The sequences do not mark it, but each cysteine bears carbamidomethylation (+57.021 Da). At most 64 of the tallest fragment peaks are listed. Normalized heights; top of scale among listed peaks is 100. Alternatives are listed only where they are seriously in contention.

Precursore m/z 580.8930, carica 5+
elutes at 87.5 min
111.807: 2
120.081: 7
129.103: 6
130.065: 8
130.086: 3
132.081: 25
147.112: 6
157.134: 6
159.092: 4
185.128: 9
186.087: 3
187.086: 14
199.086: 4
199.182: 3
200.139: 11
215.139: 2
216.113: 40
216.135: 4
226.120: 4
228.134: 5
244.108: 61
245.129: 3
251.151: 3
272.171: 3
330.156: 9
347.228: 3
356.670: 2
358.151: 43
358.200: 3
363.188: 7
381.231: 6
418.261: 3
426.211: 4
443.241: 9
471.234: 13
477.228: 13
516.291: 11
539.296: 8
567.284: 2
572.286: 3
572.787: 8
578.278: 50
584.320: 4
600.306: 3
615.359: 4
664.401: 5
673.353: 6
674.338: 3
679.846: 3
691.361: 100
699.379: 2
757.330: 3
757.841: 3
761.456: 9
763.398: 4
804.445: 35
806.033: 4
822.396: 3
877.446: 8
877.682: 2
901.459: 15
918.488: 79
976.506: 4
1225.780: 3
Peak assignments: 147.112 y1 +K | 347.228 y3 +LS | 418.261 y4 +A | 664.401 y6 +FV | 761.456 y7 +P | 381.231 y7(2+) | 186.087 b2 +GQ | 129.103 y1-H2O | 130.086 y1-NH3 | 216.135 y2-H2O | 120.081 imm F
Best hit: GQLHHNTGEETRLEM[+15.9949]DKFPFVALSK
ID confidence: 90%
PTMs: oxidation on M15; Calculated mass: 2899.4287 Da; Precursor mass error: -0.0 ppm; Backbone bonds with an ion: 6 of 24; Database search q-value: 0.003; Observed mass: 2899.429 Da; Residues whose order the peaks leave open: G1-Q2, L3-F18, F20-V21, L23-S24
Another precursor seems to contribute: GWNILTNSEK (2+, m/z 581.30): 244.108 b2 | 358.151 b3 | 363.188 y3 | 471.234 b4 | 477.228 y4 | 578.278 y5 | 584.320 b5 | 691.361 y6 | 804.445 y7 | 918.488 y8

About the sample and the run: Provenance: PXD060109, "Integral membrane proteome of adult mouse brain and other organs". The sample originates from Mus musculus. Conditions of this sample: genotype: wild type; material: kidney; extract: integral membrane fraction (carbonate-extracted); time: adult. Proteolysis: trypsin.